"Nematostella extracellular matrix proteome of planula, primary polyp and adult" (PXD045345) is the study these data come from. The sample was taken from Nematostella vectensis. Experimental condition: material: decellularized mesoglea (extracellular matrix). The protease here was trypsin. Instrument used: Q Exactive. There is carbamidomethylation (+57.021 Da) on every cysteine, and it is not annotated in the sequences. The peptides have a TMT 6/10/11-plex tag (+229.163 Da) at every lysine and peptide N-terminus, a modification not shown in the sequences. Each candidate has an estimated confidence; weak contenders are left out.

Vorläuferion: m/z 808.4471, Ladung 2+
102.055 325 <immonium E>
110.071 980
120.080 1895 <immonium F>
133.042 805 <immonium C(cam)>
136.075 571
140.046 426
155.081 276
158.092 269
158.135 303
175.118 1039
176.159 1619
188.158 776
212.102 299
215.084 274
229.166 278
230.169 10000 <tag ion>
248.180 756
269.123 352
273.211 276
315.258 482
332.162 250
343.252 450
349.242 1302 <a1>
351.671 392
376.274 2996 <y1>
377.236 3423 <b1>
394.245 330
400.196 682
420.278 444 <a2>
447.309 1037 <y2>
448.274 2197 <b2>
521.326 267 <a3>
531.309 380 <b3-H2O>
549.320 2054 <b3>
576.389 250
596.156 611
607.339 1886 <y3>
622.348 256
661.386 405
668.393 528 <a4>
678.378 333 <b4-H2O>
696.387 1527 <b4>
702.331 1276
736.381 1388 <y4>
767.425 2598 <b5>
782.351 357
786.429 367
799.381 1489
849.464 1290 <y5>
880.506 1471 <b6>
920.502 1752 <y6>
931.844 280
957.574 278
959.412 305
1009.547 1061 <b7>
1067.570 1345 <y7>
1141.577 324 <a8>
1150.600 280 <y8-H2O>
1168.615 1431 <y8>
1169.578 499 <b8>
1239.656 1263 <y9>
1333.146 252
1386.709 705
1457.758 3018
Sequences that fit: {"FATFALECAK": "high"}
PTMs: only the fixed ones; Molecular formula: C69[13C]8H120N14[15N]2O19S; Cleavages seen: 9 of 9; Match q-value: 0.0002; Source protein: Myosin VIIa (NEMVEDRAFT_v1g162932, A7RUQ0); Residues: 1288-1297; Taxon: Nematostella vectensis; Observed mass: 1614.880 Da